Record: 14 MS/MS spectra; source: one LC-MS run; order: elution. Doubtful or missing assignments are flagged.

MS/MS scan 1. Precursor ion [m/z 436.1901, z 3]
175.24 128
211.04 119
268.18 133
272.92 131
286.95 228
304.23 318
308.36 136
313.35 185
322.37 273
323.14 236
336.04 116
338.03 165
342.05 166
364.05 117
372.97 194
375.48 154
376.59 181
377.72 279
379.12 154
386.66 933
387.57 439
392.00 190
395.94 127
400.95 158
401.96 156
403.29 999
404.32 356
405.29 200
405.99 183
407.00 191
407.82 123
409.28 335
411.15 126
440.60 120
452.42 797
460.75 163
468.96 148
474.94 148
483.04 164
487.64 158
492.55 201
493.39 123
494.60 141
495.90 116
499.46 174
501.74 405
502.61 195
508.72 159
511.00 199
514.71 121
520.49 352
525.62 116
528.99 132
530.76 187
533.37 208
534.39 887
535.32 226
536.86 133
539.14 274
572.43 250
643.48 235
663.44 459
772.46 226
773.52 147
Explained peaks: y1+ (175.24); y2+ (304.23); y3+ (403.29); y4+ (534.39); y5+ (663.44); y8++ (460.75); b5+ (572.43); b5++ (286.95); b6+ (643.48); b6++ (322.37); b7+ (772.46); b7++ (386.66); b8++ (452.42); b9++ (501.74); y3+ 13C (404.32); y4+ 13C (535.32)
Peptide: THM(ox)DAAEMVER isolated at M+1 (fairly high, 95%)
Taxon: Haloferax volcanii

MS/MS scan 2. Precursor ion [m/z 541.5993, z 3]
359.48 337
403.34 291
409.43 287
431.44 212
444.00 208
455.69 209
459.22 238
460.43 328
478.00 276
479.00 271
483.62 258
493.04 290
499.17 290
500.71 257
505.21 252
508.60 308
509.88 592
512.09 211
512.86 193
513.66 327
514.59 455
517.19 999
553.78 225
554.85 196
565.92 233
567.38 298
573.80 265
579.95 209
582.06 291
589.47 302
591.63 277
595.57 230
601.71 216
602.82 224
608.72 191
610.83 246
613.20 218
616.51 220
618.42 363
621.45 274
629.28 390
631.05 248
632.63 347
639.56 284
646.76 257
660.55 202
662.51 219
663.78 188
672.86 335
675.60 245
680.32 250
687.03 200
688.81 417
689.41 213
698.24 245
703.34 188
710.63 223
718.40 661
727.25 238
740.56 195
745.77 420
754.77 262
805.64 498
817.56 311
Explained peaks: y3+ (359.48); y4+ (460.43); y5+ (589.47); y7+ (805.64); y7++ (403.34); y11++ (616.51); b5+ (621.45); b7+ (817.56); b7++ (409.43); b9++ (517.19); b10++ (582.06); b11++ (632.63); b12++ (688.81); y6+ or b6+ (718.40)
Peptide: RFSDDPVSEETLAR isolated at M+1 (high, 98%)

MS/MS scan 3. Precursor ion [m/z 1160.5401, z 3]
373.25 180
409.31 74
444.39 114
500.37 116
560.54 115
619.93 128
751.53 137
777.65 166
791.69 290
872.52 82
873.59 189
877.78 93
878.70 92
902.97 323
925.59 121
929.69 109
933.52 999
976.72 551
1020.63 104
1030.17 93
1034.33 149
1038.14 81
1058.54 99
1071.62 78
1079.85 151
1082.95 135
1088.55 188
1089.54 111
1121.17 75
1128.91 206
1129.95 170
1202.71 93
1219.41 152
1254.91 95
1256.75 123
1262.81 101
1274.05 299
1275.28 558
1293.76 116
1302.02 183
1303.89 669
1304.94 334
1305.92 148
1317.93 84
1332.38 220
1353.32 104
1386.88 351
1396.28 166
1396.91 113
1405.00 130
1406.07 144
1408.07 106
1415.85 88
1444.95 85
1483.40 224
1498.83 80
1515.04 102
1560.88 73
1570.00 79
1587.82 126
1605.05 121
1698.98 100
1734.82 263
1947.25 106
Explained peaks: y4+ (444.39); y9+ (877.78); y10+ (976.72); y13+ (1303.89); y14+ (1405.00); y26++ (1274.05); b9+ (933.52); b18++ (902.97); b21++ (1038.14); b26++ (1302.02); b19-H2O++ (929.69); y3+ or b3+ (373.25); b28-H2O++ or y14-H2O+ (1386.88); y13+ 13C (1304.94)
Peptide: SERTAATTDPDATDAADDAAQTPTEVTSGSTAVVR isolated at M+1 (fairly high, 85%)
Taxon: Haloferax volcanii

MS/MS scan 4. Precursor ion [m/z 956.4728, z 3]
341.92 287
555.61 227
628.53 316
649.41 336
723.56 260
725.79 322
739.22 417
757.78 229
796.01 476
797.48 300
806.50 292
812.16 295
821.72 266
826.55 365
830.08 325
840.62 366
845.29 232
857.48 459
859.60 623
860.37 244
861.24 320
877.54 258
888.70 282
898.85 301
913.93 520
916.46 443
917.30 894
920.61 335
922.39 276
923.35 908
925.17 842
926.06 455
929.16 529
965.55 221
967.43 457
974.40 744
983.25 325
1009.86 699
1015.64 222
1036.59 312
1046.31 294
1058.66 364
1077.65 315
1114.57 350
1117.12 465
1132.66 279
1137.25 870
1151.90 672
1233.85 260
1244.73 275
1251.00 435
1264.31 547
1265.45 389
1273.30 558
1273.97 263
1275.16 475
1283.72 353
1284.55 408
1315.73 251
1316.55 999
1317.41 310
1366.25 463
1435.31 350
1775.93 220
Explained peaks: y8+ (1036.59); y17++ (1015.64); y19+++ (739.22); y23++ (1315.73); y23+++ (877.54); b16++ (859.60); b17++ (916.46); b18+++ (649.41); b23++ (1273.30); y9-NH3+ (1132.66); a9+ or y15-NH3++ (922.39)
Peptide: HVTKEGGQLGKHSTEQIDELLEDM(ox)R isolated at M+1 (very low, 25%) or HVTKEGGQ(deam)LGKHSTEQIDELLEDM(ox)R (very low, 15%)
The extra dalton could be deamidation or an isotope peak.

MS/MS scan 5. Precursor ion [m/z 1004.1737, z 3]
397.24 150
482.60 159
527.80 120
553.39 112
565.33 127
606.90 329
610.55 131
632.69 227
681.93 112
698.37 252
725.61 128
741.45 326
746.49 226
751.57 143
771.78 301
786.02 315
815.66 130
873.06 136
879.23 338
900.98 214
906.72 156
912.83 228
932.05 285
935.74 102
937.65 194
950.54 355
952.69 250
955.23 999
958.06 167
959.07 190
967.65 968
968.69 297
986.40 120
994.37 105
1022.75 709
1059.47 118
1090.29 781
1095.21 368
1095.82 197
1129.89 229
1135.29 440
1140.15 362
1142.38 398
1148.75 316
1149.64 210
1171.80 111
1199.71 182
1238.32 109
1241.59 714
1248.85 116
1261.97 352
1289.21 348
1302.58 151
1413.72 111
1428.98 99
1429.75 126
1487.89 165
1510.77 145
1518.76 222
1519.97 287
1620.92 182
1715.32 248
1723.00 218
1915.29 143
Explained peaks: y7+ (741.45); y9+ (967.65); y10+ (1095.82); y14++ (746.49); y15+ (1620.92); y18++ (955.23); b9+ (937.65); b11+ (1171.80); b14+ (1518.76); b18+ (1915.29); b18++ (958.06); b21++ (1135.29); b23++ (1261.97); b26+++ or y9-NH3+ (950.54); y9+ 13C (968.69)
Peptide: VTVTAHQTVYAFAEPVEAQPEPREPTAA isolated at M+1 (fairly high, 90%)

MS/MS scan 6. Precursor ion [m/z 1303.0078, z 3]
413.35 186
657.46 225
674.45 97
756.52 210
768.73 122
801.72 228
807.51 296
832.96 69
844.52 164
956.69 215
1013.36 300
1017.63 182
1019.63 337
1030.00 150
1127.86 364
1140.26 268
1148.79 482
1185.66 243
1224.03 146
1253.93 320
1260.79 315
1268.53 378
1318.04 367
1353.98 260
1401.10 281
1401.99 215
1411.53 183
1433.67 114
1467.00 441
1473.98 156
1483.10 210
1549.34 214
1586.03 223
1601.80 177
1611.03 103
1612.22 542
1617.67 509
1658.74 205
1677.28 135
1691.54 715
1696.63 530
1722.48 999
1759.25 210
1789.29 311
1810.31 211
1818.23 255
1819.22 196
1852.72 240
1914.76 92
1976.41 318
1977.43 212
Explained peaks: y8+ (674.45); y10+ (844.52); y18+ (1611.03); b21++ (1148.79); b25++ (1353.98); b38+++ (1253.93); y8-NH3+ (657.46); b32-H2O++ or b32-NH3++ (1658.74)
Peptide: AITKIESQSPGYRDIVSELHAHTGDASVVGITGSPGAGK isolated at M+1 (low, 50%)

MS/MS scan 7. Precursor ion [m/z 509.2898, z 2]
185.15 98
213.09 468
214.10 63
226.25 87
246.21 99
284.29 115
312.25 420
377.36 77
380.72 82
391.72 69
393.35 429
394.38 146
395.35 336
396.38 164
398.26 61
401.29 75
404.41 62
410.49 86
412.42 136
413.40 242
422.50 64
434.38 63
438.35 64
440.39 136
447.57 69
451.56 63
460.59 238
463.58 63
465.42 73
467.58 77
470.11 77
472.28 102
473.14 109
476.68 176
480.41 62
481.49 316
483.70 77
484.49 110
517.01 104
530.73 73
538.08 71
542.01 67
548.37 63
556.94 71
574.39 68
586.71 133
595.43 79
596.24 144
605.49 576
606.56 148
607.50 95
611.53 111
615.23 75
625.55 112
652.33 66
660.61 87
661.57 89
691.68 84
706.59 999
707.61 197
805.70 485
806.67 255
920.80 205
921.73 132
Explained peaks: y2+ (246.21); y3+ (393.35); y5+ (605.49); y6+ (706.59); y7+ (805.70); y8+ (920.80); b2+ (213.09); b3+ (312.25); b4+ (413.40); b6+ (625.55); b4-H2O+ (395.35); a2+ (185.15); a3+ (284.29); y3+ 13C (394.38); y5+ 13C (606.56); y6+ 13C (707.61); y7+ 13C (806.67); y8+ 13C (921.73)
Peptide: PDVTVLFAR (high, 99%)
Taxon: Haloferax volcanii

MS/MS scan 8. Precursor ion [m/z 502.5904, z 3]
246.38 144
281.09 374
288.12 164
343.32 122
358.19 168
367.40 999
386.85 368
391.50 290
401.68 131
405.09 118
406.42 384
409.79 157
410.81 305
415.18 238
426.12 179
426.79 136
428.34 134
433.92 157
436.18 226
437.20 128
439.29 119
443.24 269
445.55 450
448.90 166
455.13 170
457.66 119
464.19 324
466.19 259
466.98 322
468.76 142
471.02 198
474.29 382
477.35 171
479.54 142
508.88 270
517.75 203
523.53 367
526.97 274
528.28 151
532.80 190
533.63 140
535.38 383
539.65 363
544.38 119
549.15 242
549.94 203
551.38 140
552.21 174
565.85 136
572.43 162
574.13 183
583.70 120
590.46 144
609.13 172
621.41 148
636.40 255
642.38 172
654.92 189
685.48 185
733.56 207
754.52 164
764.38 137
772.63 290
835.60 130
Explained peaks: y4+ (436.18); y5+ (523.53); y6+ (636.40); y7+ (733.56); y7++ (367.40); y8++ (410.81); y10++ (549.15); b5+ (572.43); b6+ (685.48); b6++ (343.32); b7+ (772.63); b7++ (386.85); b10++ (535.38)
Peptide: HGVDYLSPLSGFGR isolated at M+1 (high, 99%)

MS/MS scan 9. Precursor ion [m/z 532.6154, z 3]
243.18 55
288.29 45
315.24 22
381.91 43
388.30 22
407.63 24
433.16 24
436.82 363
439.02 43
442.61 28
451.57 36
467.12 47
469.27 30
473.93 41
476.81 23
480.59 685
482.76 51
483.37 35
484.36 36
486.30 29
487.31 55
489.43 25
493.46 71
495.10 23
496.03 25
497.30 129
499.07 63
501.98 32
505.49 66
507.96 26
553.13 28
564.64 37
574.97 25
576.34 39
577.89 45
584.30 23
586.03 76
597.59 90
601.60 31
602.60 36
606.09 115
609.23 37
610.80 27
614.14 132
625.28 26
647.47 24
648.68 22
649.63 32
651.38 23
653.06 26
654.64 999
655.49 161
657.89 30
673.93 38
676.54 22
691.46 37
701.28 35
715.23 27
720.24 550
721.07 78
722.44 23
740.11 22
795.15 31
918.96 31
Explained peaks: none made
Peptide: no peptide assigned

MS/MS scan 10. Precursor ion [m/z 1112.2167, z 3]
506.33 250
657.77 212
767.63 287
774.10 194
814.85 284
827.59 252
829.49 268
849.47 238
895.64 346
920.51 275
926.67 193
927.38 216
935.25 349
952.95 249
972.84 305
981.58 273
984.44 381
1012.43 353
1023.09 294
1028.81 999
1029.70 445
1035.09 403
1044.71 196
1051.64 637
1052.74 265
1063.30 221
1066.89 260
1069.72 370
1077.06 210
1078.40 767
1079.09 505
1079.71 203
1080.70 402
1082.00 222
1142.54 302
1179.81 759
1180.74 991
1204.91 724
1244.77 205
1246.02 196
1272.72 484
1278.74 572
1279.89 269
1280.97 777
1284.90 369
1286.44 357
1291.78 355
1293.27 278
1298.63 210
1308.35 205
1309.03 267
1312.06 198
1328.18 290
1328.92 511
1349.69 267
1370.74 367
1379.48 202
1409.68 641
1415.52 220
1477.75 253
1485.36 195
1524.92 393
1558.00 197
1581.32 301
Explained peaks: none made
Peptide: no confident match

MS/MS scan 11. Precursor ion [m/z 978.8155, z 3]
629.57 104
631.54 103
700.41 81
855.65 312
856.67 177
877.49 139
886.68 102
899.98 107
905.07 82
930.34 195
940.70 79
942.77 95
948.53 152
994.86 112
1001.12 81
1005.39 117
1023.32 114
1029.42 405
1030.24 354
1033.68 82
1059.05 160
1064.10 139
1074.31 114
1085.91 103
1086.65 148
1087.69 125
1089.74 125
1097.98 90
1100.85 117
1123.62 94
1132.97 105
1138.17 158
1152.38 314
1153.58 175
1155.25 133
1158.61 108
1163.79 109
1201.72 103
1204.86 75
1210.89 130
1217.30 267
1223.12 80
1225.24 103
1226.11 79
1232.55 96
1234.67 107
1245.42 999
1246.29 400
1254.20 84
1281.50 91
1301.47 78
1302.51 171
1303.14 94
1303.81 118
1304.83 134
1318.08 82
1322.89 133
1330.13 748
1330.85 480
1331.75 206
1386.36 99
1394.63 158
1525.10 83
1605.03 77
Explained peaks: y5+ (629.57); y7+ (855.65); y10+ (1201.72); y17++ (1029.42); y22++ (1301.47); y23++ (1330.13); b8+ (877.49); b10+ (1089.74); b12+ (1330.85); b24++ (1394.63); y7+ 13C (856.67); b12+ 13C (1331.75)
Peptide: FKGLGEMNPDQLWDTTMNPENRVLK isolated at M+1 (low, 40%) or FKGLGEMNPDQ(deam)LWDTTMNPENRVLK (very low, 30%) or FKGLGEMNPDQLWDTTMN(deam)PENRVLK (very low, 5%)

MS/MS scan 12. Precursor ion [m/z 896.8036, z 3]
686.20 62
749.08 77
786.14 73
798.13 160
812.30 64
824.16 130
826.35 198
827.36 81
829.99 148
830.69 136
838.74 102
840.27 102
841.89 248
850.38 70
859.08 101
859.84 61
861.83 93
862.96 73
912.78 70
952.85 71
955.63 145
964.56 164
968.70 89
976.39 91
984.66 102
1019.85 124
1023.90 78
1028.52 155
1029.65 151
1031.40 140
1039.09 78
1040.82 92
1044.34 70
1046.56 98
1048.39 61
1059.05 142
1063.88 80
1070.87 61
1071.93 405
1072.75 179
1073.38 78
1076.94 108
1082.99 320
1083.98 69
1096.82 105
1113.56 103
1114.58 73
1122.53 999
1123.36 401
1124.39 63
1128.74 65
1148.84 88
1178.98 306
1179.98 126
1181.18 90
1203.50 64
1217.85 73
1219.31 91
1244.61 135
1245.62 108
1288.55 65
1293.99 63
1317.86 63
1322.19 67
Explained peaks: y14++ (798.13); y15++ (826.35); y17++ (964.56); y18++ (1028.52); y19++ (1071.93); y21++ (1178.98); y22++ (1244.61); y20++ or b20++ (1122.53)
Peptide: LSMITSQYLGETAKN(deam)VEKTFEVAK (medium, 65%)

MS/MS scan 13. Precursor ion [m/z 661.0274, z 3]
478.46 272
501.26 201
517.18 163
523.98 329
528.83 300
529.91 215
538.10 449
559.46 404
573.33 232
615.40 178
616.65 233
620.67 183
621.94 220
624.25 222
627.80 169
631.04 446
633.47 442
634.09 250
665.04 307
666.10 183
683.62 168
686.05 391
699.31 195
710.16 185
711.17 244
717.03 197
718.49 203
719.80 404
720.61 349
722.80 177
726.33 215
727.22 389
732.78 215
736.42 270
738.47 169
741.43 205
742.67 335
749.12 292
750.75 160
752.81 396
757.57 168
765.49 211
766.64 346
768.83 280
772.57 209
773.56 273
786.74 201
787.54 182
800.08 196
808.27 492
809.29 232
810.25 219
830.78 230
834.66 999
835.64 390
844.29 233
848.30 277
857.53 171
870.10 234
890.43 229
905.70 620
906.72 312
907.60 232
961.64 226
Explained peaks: y4+ (478.46); y8+ (834.66); y9+ (905.70); y17++ (890.43); b7+ (757.57); b9+ (961.64); b10++ (538.10); b12++ (631.04); b16++ (808.27); y8+ 13C (835.64); y9+ 13C (906.72)
Peptide: SIDDRVAGFLADAGILAFK isolated at M+2 (high, 98%)
Taxon: Haloferax volcanii

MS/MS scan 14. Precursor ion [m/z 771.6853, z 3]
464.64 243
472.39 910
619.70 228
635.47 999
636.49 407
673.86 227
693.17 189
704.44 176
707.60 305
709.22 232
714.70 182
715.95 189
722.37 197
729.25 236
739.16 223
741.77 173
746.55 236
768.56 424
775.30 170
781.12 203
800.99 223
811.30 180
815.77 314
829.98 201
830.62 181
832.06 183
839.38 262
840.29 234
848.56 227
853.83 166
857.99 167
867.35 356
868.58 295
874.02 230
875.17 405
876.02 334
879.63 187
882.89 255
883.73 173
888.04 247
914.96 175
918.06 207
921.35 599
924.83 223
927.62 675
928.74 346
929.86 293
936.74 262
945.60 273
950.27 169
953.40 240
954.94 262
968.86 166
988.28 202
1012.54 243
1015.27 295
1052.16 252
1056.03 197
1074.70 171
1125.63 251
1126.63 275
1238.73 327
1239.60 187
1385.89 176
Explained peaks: y4+ (472.39); y5+ (635.47); y7+ (927.62); y8+ (1074.70); b8+ (879.63); b10+ (1125.63); b11+ (1238.73); b13++ (775.30); b15++ (921.35); y6-H2O+ (746.55); y5+ 13C (636.49); y7+ 13C (928.74); b11+ 13C (1239.60)
Peptide: FSEGTDELMDLFYEYPSLR isolated at M+1 (medium, 80%)

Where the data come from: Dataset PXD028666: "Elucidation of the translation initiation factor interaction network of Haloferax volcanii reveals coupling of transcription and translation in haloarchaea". The sample was prepared from Haloferax volcanii. Sample details: material: cytoplasmic extract, nickel affinity eluate; extract: His6-tag co-affinity isolation, tryptic digest. enzyme=trypsin. Instrument and fragmentation method: LTQ Orbitrap Velos, CID. Expect fragment mass errors of up to 0.5 m/z.